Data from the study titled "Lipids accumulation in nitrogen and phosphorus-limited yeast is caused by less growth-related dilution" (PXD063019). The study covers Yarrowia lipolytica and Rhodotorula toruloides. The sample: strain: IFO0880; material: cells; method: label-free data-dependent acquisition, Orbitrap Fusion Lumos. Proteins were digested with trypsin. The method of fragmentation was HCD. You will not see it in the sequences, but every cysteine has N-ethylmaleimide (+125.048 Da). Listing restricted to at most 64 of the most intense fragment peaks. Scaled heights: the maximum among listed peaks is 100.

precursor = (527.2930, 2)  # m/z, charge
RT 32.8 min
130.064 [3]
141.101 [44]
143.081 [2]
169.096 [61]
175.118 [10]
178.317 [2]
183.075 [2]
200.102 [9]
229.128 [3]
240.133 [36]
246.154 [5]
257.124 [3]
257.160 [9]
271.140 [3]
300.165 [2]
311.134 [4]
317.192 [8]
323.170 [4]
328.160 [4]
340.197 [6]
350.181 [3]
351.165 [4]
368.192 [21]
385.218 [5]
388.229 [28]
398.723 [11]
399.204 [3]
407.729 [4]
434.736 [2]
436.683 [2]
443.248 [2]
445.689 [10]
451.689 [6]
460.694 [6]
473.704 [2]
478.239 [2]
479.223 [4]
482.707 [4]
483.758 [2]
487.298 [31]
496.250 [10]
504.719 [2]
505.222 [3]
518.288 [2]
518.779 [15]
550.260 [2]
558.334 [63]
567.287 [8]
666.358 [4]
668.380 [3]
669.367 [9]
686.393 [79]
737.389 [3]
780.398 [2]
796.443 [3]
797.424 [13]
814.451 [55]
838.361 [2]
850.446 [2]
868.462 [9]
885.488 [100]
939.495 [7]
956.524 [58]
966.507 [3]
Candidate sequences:
1. PAAQQAVAAAR	99%
Chemical formula: C44H76N16O14; Precursor mass error: -1.2 ppm; Matched intensity: 89%; Bonds covered: 10 of 10; Peptide ends: one end was not made by the enzyme; Order not shown by the fragments: none
Annotated peaks:
130.064 [3] (n/a)
141.101 [44] (a2)
143.081 [2] (internal AA)
169.096 [61] (b2)
175.118 [10] (y1)
178.317 [2] (n/a)
183.075 [2] (n/a)
200.102 [9] (internal AQ)
229.128 [3] (y2-NH3)
240.133 [36] (b3)
246.154 [5] (y2)
257.124 [3] (internal QQ)
257.160 [9] (n/a)
271.140 [3] (internal AAQ)
300.165 [2] (y3-NH3)
311.134 [4] (n/a)
317.192 [8] (y3)
323.170 [4] (n/a)
328.160 [4] (internal AQQ)
340.197 [6] (a4)
350.181 [3] (b4-H2O)
351.165 [4] (b4-NH3)
368.192 [21] (b4)
385.218 [5] (n/a)
388.229 [28] (y4)
398.723 [11] (n/a)
399.204 [3] (n/a)
407.729 [4] (y8^2)
434.736 [2] (y9-NH3^2)
436.683 [2] (n/a)
443.248 [2] (y9^2)
445.689 [10] (n/a)
451.689 [6] (n/a)
460.694 [6] (n/a)
473.704 [2] (n/a)
478.239 [2] (b5-H2O)
479.223 [4] (b5-NH3)
482.707 [4] (n/a)
483.758 [2] (n/a)
487.298 [31] (y5)
496.250 [10] (b5)
504.719 [2] (n/a)
505.222 [3] (n/a)
518.288 [2] (p-H2O^2)
518.779 [15] (p-NH3^2)
550.260 [2] (b6-NH3)
558.334 [63] (y6)
567.287 [8] (b6)
666.358 [4] (b7)
668.380 [3] (n/a)
669.367 [9] (y7-NH3)
686.393 [79] (y7)
737.389 [3] (b8)
780.398 [2] (n/a)
796.443 [3] (n/a)
797.424 [13] (y8-NH3)
814.451 [55] (y8)
838.361 [2] (n/a)
850.446 [2] (n/a)
868.462 [9] (y9-NH3)
885.488 [100] (y9)
939.495 [7] (y10-NH3)
956.524 [58] (y10)
966.507 [3] (n/a)